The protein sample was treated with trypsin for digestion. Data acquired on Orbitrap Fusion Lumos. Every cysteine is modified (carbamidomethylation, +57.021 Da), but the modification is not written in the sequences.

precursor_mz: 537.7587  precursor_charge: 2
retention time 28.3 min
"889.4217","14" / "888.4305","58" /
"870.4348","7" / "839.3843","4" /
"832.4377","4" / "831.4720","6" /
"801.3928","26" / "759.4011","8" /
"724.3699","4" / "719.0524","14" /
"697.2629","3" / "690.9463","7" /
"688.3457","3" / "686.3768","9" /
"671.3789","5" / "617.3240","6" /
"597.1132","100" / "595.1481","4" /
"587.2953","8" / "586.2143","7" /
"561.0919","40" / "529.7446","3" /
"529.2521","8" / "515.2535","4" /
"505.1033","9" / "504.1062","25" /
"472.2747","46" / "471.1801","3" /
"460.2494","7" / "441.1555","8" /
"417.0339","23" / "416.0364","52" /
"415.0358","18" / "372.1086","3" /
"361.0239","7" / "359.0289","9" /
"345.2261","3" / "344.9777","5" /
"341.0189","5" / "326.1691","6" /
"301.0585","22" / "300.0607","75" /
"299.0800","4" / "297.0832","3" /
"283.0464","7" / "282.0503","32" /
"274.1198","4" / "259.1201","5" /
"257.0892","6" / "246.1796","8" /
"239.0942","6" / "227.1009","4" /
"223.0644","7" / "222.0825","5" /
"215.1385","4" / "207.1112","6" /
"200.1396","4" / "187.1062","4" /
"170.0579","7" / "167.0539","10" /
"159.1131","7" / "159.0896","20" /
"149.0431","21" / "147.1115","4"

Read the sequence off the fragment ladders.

The precursor ion at m/z 537.7587 carries charge 2+, so its neutral mass is 1073.503 Da.

Reading from the C-terminal end, the y series starts at water plus a proton (19.018):
y1 147.1115: +128.0937 = K
y2 246.1796: +99.0681 = V
y4 472.2747: +226.0951 = a gap (could be E + P, in either order)
y5 587.2953: +115.0206 = D
y6 686.3768: +99.0815 = V
y7 801.3928: +115.0160 = D
y8 888.4305: +87.0377 = S
Interval from the last y ion to the full peptide (MH+): 186.08 = W

Together the steps give WSDVD{226.0951}VK, with each open stretch written as its mass.

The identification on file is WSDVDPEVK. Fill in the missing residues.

- PE: calculated 226.095, observed 226.0951
Calculated mass 1073.503 Da; observed 1073.503 Da.

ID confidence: very high
Annotation: y1 (147.1115); y2 (246.1796); y4 (472.2747); y5 (587.2953); y6 (686.3768); y7 (801.3928); y8 (888.4305); b2 (274.1198); y8-18 (870.4348); precursor-17^2+ (529.2521); internal PEV (326.1691); imm(W) (159.0896)